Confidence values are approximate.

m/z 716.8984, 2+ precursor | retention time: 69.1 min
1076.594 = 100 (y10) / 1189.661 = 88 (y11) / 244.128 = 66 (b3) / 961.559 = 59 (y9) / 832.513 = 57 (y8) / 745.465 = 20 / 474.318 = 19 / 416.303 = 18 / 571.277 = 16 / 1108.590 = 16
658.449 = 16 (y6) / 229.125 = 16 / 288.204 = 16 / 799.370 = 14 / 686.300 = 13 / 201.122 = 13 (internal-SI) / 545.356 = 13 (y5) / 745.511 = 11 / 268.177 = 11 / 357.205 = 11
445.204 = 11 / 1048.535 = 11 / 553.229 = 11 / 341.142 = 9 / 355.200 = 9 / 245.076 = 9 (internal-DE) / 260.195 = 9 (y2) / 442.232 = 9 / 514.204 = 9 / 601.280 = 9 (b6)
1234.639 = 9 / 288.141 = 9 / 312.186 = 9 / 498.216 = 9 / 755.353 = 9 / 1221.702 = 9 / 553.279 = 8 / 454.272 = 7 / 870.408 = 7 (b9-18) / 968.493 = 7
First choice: SGVLDESSIATILK
Conf.: high, 99%
Alternative assignments: none found
Explained intensity: 58% | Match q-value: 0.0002 | Observed mass: 1431.782 Da | Residues the ladder does not order: S1-V3, A10-I12, L13-K14

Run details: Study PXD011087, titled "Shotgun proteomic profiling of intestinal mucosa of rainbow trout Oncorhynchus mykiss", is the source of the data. Sampled organism(s): Oncorhynchus mykiss. The sample: material: posterior intestinal mucosa; treatment: Yersinia ruckeri biotype 2 (A7959-11) bath exposure; time: 3 days post exposure; extract: FASP tryptic digest. The digestion used trypsin. Mass spectrometer used: TripleTOF 5600.